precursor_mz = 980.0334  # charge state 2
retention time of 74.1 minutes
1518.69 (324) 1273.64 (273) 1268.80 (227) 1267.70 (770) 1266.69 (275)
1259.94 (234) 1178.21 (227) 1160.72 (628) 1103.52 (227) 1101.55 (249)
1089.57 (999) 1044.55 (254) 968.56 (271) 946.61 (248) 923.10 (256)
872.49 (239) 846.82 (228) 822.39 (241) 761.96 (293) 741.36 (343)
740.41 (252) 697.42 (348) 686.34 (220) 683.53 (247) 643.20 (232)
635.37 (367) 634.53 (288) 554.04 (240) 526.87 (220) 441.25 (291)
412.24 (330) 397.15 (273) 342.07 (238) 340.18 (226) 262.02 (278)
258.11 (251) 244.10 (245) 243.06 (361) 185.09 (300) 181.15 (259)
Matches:
#1 IEVVNMLAPYAVFDIVR(+10.01) (very strong)
Theoretical neutral mass: 1958.0575 Da
Mass error: -2.7 ppm
Explained intensity: 37%
Bonds covered: 8 of 16
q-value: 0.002
Species: Homo sapiens
Order taken from the database: I1-E2, N5-M6, P9-D14, I15-V16
Peaks accounted for:
185.09  y1
243.06  b2
342.07  b3
397.15  y3
441.25  b4
686.34  b6
740.41  y6-H2O
741.36  y6-NH3
1089.57  y9
1160.72  y10
1273.64  y11
1518.69  y13

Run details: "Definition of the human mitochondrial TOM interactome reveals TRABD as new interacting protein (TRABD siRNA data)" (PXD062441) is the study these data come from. The sample was taken from Homo sapiens. Experimental condition: strain: HEK293 Flp-In T-REx; material: whole cell lysate; medium: SILAC DMEM high glucose with 10% dialyzed FBS; time: 72 h after siRNA transfection; silac mix: TRABD siRNA versus non-targeting siRNA. Digestion was done with trypsin. Instrument and fragmentation method: Orbitrap Ascend, HCD. Expect fragment mass errors of up to 0.5 m/z.